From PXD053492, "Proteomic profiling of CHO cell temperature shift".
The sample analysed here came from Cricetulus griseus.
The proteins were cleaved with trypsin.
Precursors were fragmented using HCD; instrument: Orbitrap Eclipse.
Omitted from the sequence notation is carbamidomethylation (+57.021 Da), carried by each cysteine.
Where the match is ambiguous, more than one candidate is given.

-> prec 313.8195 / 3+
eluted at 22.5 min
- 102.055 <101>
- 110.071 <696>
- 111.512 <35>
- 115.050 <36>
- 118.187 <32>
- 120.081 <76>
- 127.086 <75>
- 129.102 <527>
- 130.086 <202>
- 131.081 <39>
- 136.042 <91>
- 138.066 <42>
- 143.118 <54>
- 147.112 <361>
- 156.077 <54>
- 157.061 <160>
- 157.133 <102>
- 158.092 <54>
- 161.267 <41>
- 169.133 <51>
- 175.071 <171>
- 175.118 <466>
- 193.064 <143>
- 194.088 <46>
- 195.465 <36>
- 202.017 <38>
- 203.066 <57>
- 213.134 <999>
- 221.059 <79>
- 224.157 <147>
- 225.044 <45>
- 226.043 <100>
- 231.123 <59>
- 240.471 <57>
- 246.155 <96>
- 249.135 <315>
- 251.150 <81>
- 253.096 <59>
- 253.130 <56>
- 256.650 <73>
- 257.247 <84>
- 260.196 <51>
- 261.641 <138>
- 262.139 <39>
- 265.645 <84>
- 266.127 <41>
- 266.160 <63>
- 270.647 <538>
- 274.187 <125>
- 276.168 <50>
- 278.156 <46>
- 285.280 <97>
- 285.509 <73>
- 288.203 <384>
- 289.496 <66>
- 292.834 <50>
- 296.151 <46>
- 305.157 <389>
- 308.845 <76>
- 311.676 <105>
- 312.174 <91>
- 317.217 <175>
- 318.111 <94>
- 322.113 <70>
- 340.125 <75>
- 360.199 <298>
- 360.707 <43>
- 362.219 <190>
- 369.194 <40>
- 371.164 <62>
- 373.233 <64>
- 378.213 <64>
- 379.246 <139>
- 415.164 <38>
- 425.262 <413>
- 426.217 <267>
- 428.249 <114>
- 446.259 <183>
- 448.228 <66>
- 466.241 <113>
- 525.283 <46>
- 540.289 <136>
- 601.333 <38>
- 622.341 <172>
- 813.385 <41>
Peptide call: M[Dioxidation]GPPVGGHR [0.85]
Modified residues: dioxidation on M1
Share of listed intensity explained: 24%
Residues whose order the peaks leave open: M1-G2
Fragment assignments:
imm. H	110.071
y1	175.118
y7^2	360.199
y4	426.217
y6	622.341
a2	193.064
y6^2	311.676
b3	318.111
a1	136.042
y2	312.174
b2	221.059
int(PVGGH)	448.228
y7^3	240.471
y1-NH3	158.092
y5	525.283
y3	369.194
b4	415.164